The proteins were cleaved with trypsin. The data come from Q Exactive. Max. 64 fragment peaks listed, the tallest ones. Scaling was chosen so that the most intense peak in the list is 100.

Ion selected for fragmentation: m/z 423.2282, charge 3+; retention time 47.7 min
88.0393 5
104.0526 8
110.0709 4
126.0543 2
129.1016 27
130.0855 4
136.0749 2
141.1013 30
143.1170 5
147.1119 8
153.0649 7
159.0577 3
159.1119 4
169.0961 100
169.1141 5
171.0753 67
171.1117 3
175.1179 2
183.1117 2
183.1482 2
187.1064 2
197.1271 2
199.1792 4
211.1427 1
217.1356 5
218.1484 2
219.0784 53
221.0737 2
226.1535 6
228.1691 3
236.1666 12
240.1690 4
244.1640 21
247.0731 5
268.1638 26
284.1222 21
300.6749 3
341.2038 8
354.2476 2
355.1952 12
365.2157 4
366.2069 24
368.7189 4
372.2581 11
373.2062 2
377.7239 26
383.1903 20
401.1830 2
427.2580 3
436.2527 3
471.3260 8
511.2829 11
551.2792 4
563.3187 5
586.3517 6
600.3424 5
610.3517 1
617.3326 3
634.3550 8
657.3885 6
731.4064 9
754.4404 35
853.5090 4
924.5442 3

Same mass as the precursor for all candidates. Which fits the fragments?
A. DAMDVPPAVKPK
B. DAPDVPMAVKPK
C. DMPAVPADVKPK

C, that is, DMPAVPADVKPK. Count the b and y ions that match: 5 for A, 6 for B and 13 for C.

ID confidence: 0.99
Fragment assignments: 219.08 -> a2 | 754.44 -> y7 | 129.10 -> y1-H2O | 377.72 -> y7 2+ | 268.16 -> internal PAV | 284.12 -> internal PAD | 244.16 -> y2 | 383.19 -> internal VPAD | 236.17 -> y4 2+ | 372.26 -> y3 | 511.28 -> internal PADVK | 104.05 -> M immonium | 341.20 -> y10 3+ | 471.33 -> y4 | 147.11 -> y1 | 586.35 -> y5 | 657.39 -> y6 | 226.15 -> y2-H2O | 247.07 -> b2 | 88.04 -> a1 | 130.09 -> y1-NH3 | 853.51 -> y8 | 365.22 -> internal PAVP | 551.28 -> internal PAVPAD | 368.72 -> y7-H2O 2+ | 924.54 -> y9 | 436.25 -> internal PAVPA | 427.26 -> y8 2+ | 354.25 -> y3-H2O